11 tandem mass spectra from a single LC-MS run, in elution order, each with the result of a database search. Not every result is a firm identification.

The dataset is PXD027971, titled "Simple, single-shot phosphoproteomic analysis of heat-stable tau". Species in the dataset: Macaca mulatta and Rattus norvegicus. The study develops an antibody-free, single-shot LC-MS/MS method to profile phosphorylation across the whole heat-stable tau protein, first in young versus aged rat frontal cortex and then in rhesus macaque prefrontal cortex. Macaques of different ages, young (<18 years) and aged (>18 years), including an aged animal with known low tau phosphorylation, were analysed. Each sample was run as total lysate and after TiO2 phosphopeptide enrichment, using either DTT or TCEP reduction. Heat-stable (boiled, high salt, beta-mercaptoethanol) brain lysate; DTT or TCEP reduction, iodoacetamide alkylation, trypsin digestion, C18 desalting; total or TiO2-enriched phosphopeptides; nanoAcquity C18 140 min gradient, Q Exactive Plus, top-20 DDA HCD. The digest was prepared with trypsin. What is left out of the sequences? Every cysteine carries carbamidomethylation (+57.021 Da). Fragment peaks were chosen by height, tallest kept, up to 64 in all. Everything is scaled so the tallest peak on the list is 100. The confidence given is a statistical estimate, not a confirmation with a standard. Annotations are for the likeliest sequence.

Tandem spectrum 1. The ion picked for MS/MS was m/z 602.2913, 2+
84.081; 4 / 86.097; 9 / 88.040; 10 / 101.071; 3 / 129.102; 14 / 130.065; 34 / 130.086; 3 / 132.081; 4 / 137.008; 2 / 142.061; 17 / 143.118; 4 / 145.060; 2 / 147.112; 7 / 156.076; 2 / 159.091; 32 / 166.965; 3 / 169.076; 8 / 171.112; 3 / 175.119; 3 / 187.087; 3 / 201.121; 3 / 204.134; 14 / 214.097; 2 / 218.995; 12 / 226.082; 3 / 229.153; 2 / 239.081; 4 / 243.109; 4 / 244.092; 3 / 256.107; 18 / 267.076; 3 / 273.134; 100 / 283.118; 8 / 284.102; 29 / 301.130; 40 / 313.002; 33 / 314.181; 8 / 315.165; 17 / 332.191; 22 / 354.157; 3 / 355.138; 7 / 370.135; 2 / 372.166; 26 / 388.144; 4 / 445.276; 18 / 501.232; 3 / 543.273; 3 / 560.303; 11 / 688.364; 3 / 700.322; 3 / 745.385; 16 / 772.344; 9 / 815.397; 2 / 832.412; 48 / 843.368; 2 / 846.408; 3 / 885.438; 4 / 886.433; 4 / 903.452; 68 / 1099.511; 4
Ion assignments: {"y_1+ +K": 147.112, "y_2+ +G": 204.134, "y_3+ +Q": 332.191, "y_4+ +L": 445.276, "y_5+ +D": 560.303, "y_6+ +Q": 688.364, "y_7+ +G": 745.385, "y_8+ +S": 832.412, "y_9+ +A": 903.452, "b_2+ +NW": 301.130, "b_3+ +A": 372.166, "y_1-H2O+": 129.102, "y_1-NH3+": 130.086, "y_3-H2O+": 314.181, "y_3-NH3+": 315.165, "y_5-NH3+": 543.273, "y_9-H2O+": 885.438, "y_9-NH3+": 886.433, "b_2-H2O+": 283.118, "b_2-NH3+": 284.102, "b_3-H2O+": 354.157, "b_3-NH3+": 355.138, "a_2+": 273.134, "SG internal": 145.060, "QD internal": 244.092, "SGQD internal": 388.144, "imm. K-NH3": 84.081, "imm. L/I": 86.097, "imm. D": 88.040, "imm. Q": 101.071, "imm. W": 159.091}
Best hit: NWASGQDLQGK, firm

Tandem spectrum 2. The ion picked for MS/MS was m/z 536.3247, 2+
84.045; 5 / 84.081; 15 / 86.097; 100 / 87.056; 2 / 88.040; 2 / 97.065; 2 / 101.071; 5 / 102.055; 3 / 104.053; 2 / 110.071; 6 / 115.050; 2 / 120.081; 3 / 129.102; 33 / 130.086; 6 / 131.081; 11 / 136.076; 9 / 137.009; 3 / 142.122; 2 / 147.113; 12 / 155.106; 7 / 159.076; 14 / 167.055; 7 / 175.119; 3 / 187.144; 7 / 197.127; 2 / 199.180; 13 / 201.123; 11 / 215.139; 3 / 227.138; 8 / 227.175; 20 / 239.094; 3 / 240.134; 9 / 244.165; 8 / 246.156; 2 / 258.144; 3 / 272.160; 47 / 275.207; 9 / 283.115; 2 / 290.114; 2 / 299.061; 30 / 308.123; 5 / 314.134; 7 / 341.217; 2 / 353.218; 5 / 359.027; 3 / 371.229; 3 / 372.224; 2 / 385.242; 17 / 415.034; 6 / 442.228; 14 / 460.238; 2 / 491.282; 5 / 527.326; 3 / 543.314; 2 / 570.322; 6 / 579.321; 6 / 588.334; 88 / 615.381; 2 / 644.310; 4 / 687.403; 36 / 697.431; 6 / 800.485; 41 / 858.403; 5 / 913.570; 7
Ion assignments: {"y_1+ +K": 147.113, "y_2+ +K": 275.207, "y_4+ +SE": 491.282, "y_5+ +P": 588.334, "y_6+ +V": 687.403, "y_7+ +L": 800.485, "y_8+ +I": 913.570, "b_2+ +SA": 159.076, "b_3+ +I": 272.160, "b_4+ +L": 385.242, "y_1-H2O+": 129.102, "y_1-NH3+": 130.086, "y_5-H2O+": 570.322, "a_2+": 131.081, "a_3+": 244.165, "VP internal": 197.127, "IL-CO internal": 199.180, "IL internal": 227.175, "EK-H2O internal": 240.134, "EK internal": 258.144, "PSE internal": 314.134, "PSEK internal": 442.228, "imm. E-H2O": 84.045, "imm. K-NH3": 84.081, "imm. L/I": 86.097, "imm. E": 102.055}
Best hit: SAILVPSEKK, firm

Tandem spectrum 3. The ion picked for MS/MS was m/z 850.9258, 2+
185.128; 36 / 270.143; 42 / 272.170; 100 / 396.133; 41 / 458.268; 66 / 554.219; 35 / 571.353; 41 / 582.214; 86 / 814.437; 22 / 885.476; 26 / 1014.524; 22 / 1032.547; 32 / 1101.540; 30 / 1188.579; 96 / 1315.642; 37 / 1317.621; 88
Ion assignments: {"y_2+ +PR": 272.170, "y_4+ +SV": 458.268, "y_5+ +I": 571.353, "y_7+ +QD": 814.437, "y_8+ +A": 885.476, "y_9+ +E": 1014.524, "y_10+ +S": 1101.540, "y_11+ +S": 1188.579, "y_12+ +E": 1317.621, "b_2+ +LA": 185.128}
Best hit: LAAQESSEAQDISVPR, firm

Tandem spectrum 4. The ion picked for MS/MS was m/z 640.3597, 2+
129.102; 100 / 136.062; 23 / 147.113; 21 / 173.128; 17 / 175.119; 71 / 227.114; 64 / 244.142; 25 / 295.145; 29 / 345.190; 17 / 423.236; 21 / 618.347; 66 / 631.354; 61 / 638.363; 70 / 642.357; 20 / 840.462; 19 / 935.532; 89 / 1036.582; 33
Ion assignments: {"y_1+ +R": 175.119, "y_6+": 638.363, "y_9+ +PSL": 935.532, "y_10+ +T": 1036.582, "b_2+ +SR": 244.142, "b_3+ +T": 345.190, "b_6+ +PSL": 642.357, "b_8+ +PT": 840.462, "y_4-NH3+": 423.236, "b_2-NH3+": 227.114, "p-H2O++": 631.354}
Best hit: SRTPSLPTPPAR, good

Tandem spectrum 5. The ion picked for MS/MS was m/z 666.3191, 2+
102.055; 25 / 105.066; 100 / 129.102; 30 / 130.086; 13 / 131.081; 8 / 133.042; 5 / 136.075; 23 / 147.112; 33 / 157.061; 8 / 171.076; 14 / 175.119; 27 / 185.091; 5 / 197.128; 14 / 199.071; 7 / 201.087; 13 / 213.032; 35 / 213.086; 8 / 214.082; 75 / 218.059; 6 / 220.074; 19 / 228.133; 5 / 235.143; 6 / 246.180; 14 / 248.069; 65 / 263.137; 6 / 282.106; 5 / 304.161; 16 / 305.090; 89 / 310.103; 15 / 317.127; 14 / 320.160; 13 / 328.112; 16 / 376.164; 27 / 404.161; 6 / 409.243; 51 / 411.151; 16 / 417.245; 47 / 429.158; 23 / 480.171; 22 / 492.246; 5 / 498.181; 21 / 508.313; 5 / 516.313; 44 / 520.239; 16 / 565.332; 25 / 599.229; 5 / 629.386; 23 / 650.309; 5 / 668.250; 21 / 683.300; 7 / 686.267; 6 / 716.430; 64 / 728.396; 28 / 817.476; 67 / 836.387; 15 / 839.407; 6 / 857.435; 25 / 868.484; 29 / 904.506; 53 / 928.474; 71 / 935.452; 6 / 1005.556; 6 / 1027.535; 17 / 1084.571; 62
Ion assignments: {"y_1+ +K": 147.112, "y_2+ +V": 246.180, "y_3+ +Y": 409.243, "y_4+ +V": 508.313, "y_5+ +G": 565.332, "y_6+ +Y": 728.396, "y_7+ +E": 857.435, "y_8+ +A": 928.474, "y_9+ +V": 1027.535, "y_10+ +G": 1084.571, "b_2+ +SC": 248.069, "b_3+ +G": 305.090, "b_4+ +V": 404.161, "y_1-H2O+": 129.102, "y_1-NH3+": 130.086, "a_2+": 220.074, "a_4+": 376.164, "GVA internal": 228.133, "CGV internal": 317.127, "YGV internal": 320.160, "imm. E": 102.055, "imm. C(cam)": 133.042, "imm. Y": 136.075}
Best hit: SCGVAEYGVYVK, firm

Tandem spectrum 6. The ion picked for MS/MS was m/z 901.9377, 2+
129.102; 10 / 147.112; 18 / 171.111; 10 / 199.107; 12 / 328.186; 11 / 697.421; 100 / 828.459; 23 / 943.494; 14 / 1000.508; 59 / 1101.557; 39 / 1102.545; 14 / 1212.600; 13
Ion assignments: {"y_1+ +K": 147.112, "y_7+": 697.421, "y_8+ +M": 828.459, "y_9+ +D": 943.494, "y_10+ +G": 1000.508, "y_11+ +T": 1101.557, "y_1-H2O+": 129.102, "PT-CO internal": 171.111, "PT internal": 199.107}
Best hit: DLPTM[Oxidation]QTGDMPPLSGVK, good

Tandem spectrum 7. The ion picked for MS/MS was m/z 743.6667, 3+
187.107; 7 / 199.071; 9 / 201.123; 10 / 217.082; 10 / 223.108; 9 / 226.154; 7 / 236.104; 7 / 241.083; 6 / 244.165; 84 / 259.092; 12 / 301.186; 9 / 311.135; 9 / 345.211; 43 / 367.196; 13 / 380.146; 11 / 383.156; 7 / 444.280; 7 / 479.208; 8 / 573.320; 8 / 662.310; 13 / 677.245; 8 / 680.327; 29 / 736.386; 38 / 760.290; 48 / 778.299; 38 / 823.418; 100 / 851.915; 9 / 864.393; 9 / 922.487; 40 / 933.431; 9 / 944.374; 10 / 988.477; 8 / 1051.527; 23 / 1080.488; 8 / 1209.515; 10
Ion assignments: {"y_2+ +PK": 244.165, "y_3+ +T": 345.211, "y_4+ +V": 444.280, "y_5+ +E": 573.320, "y_6+ +Y": 736.386, "y_7+ +S": 823.418, "y_8+ +V": 922.487, "y_9+ +E": 1051.527, "b_7+": 778.299, "y_2-H2O+": 226.154, "b_4-H3PO4+": 367.196, "b_7-H3PO4+": 680.327, "b_7-H2O+": 760.290, "b_9-H2O+": 944.374, "b_11-H3PO4+": 1080.488, "b_12-H3PO4+": 1209.515, "VS internal": 187.107, "DT-H2O internal": 199.071, "LS internal": 201.123, "DT internal": 217.082, "EE-H2O internal": 241.083, "EE internal": 259.092, "SYE internal": 380.146, "EVSY internal": 479.208}
Best hit: S[Phospho]PLSPDTPSSEEVSYEVTPK, fair; alternatively SPLS[Phospho]PDTPSSEEVSYEVTPK, speculative

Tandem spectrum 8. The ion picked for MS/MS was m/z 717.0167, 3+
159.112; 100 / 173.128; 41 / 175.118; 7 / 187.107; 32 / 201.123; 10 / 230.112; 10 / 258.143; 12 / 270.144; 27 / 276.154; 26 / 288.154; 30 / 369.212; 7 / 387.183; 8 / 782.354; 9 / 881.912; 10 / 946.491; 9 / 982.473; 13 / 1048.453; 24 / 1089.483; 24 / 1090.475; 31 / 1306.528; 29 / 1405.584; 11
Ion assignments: {"y_2+ +EK": 276.154, "y_6+": 782.354, "y_8+ +HE": 1048.453, "y_10+ +EE": 1306.528, "y_11+ +V": 1405.584, "y_14++ +TQK": 881.912, "b_2+ +SV": 187.107, "b_3+ +T": 288.154, "y_2-H2O+": 258.143, "y_3-H2O+": 387.183, "b_3-H2O+": 270.144, "b_4-H2O+": 369.212, "a_2+": 159.112, "VT-CO internal": 173.128, "VT internal": 201.123, "TQ internal": 230.112}
Best hit: SVTVTQKVEEHEETFEEK, good

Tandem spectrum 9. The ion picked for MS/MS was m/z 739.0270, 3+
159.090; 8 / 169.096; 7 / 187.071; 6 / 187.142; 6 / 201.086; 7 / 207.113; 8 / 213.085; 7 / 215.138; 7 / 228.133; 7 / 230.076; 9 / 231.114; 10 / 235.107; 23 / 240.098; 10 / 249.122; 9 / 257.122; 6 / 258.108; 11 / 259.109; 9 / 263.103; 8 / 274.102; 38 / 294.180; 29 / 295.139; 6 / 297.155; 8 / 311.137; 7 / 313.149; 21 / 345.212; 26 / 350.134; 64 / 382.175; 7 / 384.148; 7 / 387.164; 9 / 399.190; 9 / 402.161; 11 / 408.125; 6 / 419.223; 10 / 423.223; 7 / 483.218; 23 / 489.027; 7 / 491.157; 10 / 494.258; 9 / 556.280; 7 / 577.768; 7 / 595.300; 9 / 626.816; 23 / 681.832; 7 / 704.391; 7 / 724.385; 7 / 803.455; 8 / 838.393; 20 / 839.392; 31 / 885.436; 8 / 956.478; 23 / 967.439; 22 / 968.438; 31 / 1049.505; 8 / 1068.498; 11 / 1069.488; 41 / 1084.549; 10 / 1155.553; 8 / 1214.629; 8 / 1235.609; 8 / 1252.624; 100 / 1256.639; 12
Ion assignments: {"y_4+": 419.223, "y_5+ +H": 556.280, "y_8+ +DTL": 885.436, "y_9+ +A": 956.478, "y_12+ +PAQ": 1252.624, "y_12++": 626.816, "b_3+ +SGE": 274.102, "b_5+ +AG": 402.161, "y_12-NH3+": 1235.609, "b_5-H2O+": 384.148, "b_6-H2O+": 483.218, "AGV internal": 228.133, "GEA-H2O internal": 240.098, "GEA internal": 258.108, "PAQ internal": 297.155, "SFD internal": 350.134}
Best hit: SGEAGVSFDLPAQADTLHSANK, good

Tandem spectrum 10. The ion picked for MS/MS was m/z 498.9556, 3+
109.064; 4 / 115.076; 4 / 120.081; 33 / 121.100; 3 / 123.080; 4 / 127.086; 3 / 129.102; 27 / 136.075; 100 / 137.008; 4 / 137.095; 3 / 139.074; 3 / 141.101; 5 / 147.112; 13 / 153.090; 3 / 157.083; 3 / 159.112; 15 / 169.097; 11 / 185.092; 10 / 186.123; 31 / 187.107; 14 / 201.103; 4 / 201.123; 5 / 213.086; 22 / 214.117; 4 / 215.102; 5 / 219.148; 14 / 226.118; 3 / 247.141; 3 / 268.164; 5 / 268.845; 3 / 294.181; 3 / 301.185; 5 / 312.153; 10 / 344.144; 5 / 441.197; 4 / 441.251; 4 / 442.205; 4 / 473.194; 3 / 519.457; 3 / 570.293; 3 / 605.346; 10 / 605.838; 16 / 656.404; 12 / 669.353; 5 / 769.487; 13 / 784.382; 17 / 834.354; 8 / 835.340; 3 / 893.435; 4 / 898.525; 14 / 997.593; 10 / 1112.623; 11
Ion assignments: {"y_1+ +K": 147.112, "y_3+ +GP": 301.185, "y_6+ +NLK": 656.404, "y_7+ +L": 769.487, "y_8+ +E": 898.525, "y_9+ +V": 997.593, "y_10+ +D": 1112.623, "y_11++ +P": 605.346, "b_2+ +VS": 187.107, "y_1-H2O+": 129.102, "y_8-NH3++": 441.251, "b_2-H2O+": 169.097, "b_3-H2O+": 268.164, "a_2+": 159.112, "VPD internal": 312.153, "DVE internal": 344.144, "PDVE internal": 441.197}
Best hit: VSVPDVELNLKGPK, firm

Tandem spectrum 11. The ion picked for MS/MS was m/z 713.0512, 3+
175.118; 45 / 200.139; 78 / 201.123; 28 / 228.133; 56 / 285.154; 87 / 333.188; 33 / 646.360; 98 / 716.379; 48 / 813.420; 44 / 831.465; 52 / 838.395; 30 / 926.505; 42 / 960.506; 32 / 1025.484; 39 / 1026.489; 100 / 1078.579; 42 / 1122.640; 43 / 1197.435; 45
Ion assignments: {"y_1+ +R": 175.118, "y_3+ +GT": 333.188, "y_8+": 831.465, "y_9+ +E": 960.506, "b_7+": 716.379, "b_8+ +P": 813.420, "b_11+ +PPA": 1078.579}
Best hit: KGTVLCGPPPAVENASLIGTR, good